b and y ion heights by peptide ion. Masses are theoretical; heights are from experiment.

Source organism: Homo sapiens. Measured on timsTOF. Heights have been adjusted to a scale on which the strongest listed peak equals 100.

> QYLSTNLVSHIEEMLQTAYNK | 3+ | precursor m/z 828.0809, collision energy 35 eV
292.129 57 (b2), 405.213 59 (b3),
419.227 45 (y7^2), 424.219 100 (y3),
596.304 44 (y5), 613.790 62 (y10^2),
707.336 62 (b6), 724.362 41 (y6),
831.911 53 (y14^2), 837.446 44 (y7),
943.969 12 (b16^2), 945.475 24 (y16^2),
1030.012 52 (b18^2), 1039.515 34 (y18^2),
1096.057 36 (y19^2), 1097.530 21 (y9),
1226.572 29 (y10)

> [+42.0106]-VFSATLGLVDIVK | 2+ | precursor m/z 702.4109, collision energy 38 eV
246.181 35 (y2), 289.155 48 (b2),
359.265 26 (y3), 376.187 62 (b3),
447.224 31 (b4), 474.292 46 (y4),
548.271 74 (b5), 573.361 40 (y5),
661.356 26 (b6), 686.445 20 (y6),
718.377 22 (b7), 743.466 100 (y7),
831.461 27 (b8), 856.550 35 (y8),
930.529 13 (b9), 957.598 76 (y9),
1028.635 38 (y10), 1115.667 29 (y11),
1262.735 21 (y12)

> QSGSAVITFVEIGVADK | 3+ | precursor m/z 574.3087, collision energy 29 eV
273.119 71 (b3), 415.735 62 (y8^2),
432.245 71 (y4), 539.793 45 (y10^2),
643.341 100 (b7), 645.869 29 (y12^2),
731.393 83 (y7), 796.930 60 (y16^2),
1232.652 32 (b12)

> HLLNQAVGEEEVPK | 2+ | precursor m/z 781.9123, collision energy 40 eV
244.166 76 (y2), 251.150 74 (b2),
343.234 48 (y3), 364.234 41 (b3),
478.277 31 (b4), 601.319 59 (y5),
606.336 84 (b5), 677.373 68 (b6),
776.441 100 (b7), 787.383 74 (y7),
833.463 37 (b8), 886.452 35 (y8),
957.489 51 (y9), 962.505 50 (b9),
1085.547 37 (y10), 1091.548 20 (b10),
1199.590 78 (y11), 1220.591 46 (b11),
1312.674 33 (y12), 1319.659 81 (b12)

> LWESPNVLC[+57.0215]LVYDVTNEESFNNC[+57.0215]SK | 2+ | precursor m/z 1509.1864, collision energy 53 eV
769.330 99 (y6), 826.409 60 (b7),
856.362 67 (y7), 1099.524 48 (b9),
1228.490 100 (y10), 1329.538 50 (y11)

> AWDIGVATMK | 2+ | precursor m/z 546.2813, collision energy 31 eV
258.124 65 (b2), 373.151 49 (b3),
379.201 36 (y3), 450.238 48 (y4),
543.256 32 (b5), 549.307 29 (y5),
606.328 96 (y6), 642.325 33 (b6),
719.412 64 (y7), 814.409 25 (b8),
834.439 100 (y8), 1020.518 12 (y9)

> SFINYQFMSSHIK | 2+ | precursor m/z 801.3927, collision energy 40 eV
235.108 28 (b2), 260.197 72 (y2),
348.192 44 (b3), 397.256 50 (y3),
462.235 38 (b4), 484.288 96 (y4),
571.320 72 (y5), 625.298 100 (b5),
702.360 70 (y6), 753.357 74 (b6),
849.429 68 (y7), 977.487 83 (y8),
1140.551 64 (y9), 1254.594 92 (y10),
1367.678 88 (y11)

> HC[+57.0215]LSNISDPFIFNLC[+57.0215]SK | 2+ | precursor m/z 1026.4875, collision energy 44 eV
298.097 34 (b2), 411.181 46 (b3),
498.213 46 (b4), 507.260 32 (y4),
725.340 51 (b6), 768.371 22 (y6),
881.455 75 (y7), 927.399 38 (b8),
1028.523 100 (y8), 1125.576 36 (y9),
1171.520 39 (b10), 1240.603 28 (y10),
1284.604 20 (b11), 1327.635 62 (y11)

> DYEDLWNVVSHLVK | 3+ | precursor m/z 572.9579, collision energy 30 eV
246.181 66 (y2), 359.265 77 (y3),
496.324 65 (y4), 523.167 79 (b4),
583.356 71 (y5), 597.853 81 (y10^2),
636.251 73 (b5), 655.367 100 (y11^2),
682.425 77 (y6), 719.888 68 (y12^2),
781.493 48 (y7), 822.330 47 (b6),
895.536 72 (y8), 936.373 30 (b7),
1081.615 23 (y9)